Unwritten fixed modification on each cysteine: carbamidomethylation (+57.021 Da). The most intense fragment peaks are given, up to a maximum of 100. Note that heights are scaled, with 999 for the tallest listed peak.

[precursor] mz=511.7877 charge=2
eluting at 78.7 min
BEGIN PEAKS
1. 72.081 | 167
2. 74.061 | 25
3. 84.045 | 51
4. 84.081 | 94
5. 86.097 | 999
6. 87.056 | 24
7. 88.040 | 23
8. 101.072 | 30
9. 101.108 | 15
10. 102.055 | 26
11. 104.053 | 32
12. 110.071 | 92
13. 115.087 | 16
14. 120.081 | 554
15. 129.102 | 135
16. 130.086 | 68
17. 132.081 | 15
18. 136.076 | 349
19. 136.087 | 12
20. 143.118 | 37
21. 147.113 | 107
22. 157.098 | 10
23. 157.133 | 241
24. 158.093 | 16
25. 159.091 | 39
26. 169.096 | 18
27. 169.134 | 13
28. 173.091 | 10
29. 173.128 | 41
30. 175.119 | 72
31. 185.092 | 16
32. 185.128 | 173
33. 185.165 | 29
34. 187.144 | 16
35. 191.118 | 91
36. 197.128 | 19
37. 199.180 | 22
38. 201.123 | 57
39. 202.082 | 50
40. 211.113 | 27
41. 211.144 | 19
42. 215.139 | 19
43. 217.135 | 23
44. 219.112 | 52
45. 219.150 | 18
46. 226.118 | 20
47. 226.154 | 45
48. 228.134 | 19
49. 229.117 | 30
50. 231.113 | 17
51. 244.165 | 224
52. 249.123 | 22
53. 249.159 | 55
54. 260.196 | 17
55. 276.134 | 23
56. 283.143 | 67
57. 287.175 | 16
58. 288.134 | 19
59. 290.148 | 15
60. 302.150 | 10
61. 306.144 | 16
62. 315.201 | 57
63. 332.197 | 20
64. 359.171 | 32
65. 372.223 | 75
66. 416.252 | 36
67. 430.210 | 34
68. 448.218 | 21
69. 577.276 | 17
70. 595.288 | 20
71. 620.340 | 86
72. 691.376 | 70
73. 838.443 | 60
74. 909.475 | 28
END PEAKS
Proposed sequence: IAFAGFTAPK
Match probability: 99%
Competing matches: nothing close
Theoretical neutral mass: 1021.5597 Da; Share of listed intensity explained: 65%; Neutral mass: 1021.561 Da
Identified fragments: 147.113 [y1] | 244.165 [y2] | 315.201 [y3] | 416.252 [y4] | 620.340 [y6] | 691.376 [y7] | 838.443 [y8] | 909.475 [y9] | 185.128 [b2] | 332.197 [b3] | 129.102 [y1-H2O] | 130.086 [y1-NH3] | 226.154 [y2-H2O] | 157.133 [a2] | 169.096 [AP internal] | 173.091 [TA internal] | 191.118 [AF-CO internal] | 219.112 [AF internal] | 231.113 [FT-H2O internal] | 249.123 [FT internal] | 276.134 [FAG internal] | 288.134 [GFT-H2O internal] | 290.148 [AFA internal] | 306.144 [GFT internal] | 74.061 [imm. T] | 84.081 [imm. K-NH3] | 86.097 [imm. L/I] | 101.108 [imm. K] | 120.081 [imm. F]

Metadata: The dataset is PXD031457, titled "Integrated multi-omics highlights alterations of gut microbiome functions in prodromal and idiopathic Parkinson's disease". The sample: organism: human gut metagenome; material: feces. Cleavage enzyme: trypsin. The experiment used Q Exactive HF as its mass spectrometer.